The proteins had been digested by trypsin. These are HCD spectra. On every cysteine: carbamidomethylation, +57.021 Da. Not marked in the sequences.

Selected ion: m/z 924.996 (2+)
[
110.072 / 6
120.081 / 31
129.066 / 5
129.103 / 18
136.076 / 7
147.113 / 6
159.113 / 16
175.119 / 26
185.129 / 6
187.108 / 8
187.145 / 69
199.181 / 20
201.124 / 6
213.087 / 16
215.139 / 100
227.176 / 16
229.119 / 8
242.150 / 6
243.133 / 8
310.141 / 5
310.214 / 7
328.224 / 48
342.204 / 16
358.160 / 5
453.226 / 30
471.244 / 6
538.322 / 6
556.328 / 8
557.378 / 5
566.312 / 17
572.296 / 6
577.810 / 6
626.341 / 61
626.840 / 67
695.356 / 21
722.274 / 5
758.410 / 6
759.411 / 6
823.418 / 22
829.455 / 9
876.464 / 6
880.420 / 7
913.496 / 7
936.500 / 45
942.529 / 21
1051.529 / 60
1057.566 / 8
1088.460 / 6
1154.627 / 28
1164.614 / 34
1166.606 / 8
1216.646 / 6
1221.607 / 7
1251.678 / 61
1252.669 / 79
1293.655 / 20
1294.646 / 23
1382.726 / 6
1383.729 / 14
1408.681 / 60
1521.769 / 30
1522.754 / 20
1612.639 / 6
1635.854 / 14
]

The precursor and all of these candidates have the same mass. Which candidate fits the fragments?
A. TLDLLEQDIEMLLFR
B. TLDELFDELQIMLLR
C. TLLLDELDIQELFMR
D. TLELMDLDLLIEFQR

Final answer: C, TLLLDELDIQELFMR.

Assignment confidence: very high, 99%
Assignments:
y1	175.119
y3	453.226
y4	566.312
y5	695.356
y6	823.418
y7	936.500
y8	1051.529
y9	1164.614
y10	1293.655
y11	1408.681
y12	1521.769
b2	215.139
b3	328.224
b8	913.496
b10	1154.627
b3-H2O	310.214
b5-H2O	538.322
a2	187.145
internal LL-CO	199.181
internal LD-CO	201.124
internal LL	227.176
internal LD	229.119
internal IQ	242.150
internal EL	243.133
internal LLD	342.204
internal LDE	358.160
internal LLDE	471.244
immonium F	120.081